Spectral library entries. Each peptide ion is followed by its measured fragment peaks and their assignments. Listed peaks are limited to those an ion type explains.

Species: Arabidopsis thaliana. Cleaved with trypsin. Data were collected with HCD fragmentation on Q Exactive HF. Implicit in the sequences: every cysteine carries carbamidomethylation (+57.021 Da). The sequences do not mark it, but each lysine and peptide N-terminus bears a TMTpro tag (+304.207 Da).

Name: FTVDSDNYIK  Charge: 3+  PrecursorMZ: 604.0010
	451.320=100 y1
	136.076=65 imm Y
	564.404=43 y2
	553.331=31 b2
	767.426=22 b4
	452.283=19 b1
	305.214=19 whole tag
	652.399=19 b3
	969.484=16 b6
	120.081=13 imm F
	535.320=8 b2-H2O
	173.129=7 internal TV-CO
	203.066=7 internal DS
	185.056=6 internal DS-H2O
	201.124=6 internal TV
Reliability: confident

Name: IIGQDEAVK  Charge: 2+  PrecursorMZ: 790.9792
	418.298=100 b1
	451.320=75 y1
	305.214=46 whole tag
	390.304=45 a1
	531.383=36 b2
	831.490=23 b5
	550.389=22 y2
	621.426=20 y3
	750.468=19 y4
	1031.569=18 b7
	960.532=18 b6
	716.463=11 b4
	588.404=11 b3
	865.495=10 y5
	503.388=5 a2
Reliability: confident

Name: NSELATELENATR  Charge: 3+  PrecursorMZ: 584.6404
	635.331=100 b3
	703.372=39 y6
	102.055=38 imm E
	175.119=36 y1
	590.289=30 y5
	748.416=29 b4
	506.289=23 b2
	933.461=21 y8
	461.247=20 y4
	832.415=18 y7
	419.256=13 b1
	607.338=13 a3
	819.452=13 b5
	158.092=9 y1-NH3
	231.098=9 internal TE
	305.213=8 whole tag
	488.277=8 b2-H2O
	203.103=8 internal TE-CO
	347.204=7 y3
	720.419=7 a4
Reliability: confident